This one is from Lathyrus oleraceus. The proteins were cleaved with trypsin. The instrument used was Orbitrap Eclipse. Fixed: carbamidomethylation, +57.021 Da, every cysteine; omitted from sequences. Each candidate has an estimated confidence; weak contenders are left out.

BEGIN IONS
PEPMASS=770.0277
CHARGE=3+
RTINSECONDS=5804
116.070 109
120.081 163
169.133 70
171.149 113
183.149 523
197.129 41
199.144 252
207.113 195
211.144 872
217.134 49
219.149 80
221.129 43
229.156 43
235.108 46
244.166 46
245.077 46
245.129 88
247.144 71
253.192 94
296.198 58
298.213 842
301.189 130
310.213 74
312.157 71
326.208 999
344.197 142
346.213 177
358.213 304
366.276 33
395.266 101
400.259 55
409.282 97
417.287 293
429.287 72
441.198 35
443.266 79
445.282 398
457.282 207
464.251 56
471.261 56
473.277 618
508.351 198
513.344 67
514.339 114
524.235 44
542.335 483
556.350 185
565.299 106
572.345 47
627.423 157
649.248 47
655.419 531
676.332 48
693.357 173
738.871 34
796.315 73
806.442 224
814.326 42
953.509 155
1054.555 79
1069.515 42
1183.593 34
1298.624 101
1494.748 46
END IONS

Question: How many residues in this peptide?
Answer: Number of residues: 20.

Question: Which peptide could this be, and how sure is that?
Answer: SFTSDEFPVDETFIQTYGPK - very strong

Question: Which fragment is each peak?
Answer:
mz,ion
806.442,y7
207.113,a2
693.357,y6
120.081,imm. F
953.509,y8
301.189,y3
565.299,y5
1298.624,y11
1054.555,y9
796.315,b7-H2O
464.251,y4
676.332,y6-NH3
649.248,b6-H2O
244.166,y2
1494.748,y13
235.108,b2
814.326,b7
738.871,y13-H2O++
1183.593,y10

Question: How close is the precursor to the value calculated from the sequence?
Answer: Referenced to the computed m/z of 770.0267, the error is +1.3 ppm.

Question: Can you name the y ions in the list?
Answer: y2, y3, y4, y5, y6, y7, y8, y9, y10, y11 and y13.